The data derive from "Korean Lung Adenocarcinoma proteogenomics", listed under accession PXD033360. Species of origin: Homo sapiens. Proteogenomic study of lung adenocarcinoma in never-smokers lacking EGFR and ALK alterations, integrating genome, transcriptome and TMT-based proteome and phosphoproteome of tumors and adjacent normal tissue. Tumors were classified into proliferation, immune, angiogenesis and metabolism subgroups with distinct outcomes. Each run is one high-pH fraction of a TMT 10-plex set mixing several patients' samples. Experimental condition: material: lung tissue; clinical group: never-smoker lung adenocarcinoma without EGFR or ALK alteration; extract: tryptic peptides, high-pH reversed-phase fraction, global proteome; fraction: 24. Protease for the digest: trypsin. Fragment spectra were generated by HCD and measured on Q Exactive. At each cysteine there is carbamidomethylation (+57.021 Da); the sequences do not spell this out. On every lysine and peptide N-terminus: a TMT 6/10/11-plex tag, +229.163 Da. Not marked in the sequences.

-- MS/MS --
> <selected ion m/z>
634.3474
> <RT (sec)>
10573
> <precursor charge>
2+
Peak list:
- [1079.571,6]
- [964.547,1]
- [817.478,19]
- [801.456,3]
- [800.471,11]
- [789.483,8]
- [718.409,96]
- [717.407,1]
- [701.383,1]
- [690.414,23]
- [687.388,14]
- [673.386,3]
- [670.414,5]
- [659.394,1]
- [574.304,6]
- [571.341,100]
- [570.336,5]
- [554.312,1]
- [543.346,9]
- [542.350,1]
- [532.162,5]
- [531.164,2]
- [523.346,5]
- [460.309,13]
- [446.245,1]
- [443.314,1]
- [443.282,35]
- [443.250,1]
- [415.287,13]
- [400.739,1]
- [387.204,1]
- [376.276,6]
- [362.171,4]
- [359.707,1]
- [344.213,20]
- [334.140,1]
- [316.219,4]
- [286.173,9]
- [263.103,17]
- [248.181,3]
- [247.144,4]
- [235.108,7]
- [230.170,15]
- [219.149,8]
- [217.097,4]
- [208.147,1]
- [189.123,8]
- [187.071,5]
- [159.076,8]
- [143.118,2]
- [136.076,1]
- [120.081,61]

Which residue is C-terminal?
Valine, symbol V.

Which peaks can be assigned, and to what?
y2 189.123, b1 344.213, b2 443.282, b3 571.341, b4 718.409, b5 817.478, b6 964.547, b7 1079.571, b3-NH3 554.312, b4-NH3 701.383, a1 316.219, a2 415.287, a3 543.346, a4 690.414, a5 789.483, int DA-CO 159.076, int DA 187.071, int FV-CO 219.149, int FD-CO 235.108, int FV 247.144, int FD 263.103, int FDA 334.140, int VFD 362.171, imm. F 120.081, whole tag 230.170

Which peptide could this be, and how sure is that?
1) NVQFVFDAV (confidence 0.99)

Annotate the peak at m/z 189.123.
m/z 189.123: y2, the last 2 residues (AV), charge 1+.

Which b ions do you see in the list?
b1, b2, b3, b4, b5, b6 and b7.

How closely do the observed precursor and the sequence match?
The error is -0.7 ppm, given a calculated m/z of 634.3478.

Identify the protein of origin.
Guanine nucleotide-binding protein G(i) subunit alpha-3 (GNAI3, P08754), residues 331 to 339 (not unique: other genes encoding it, 2).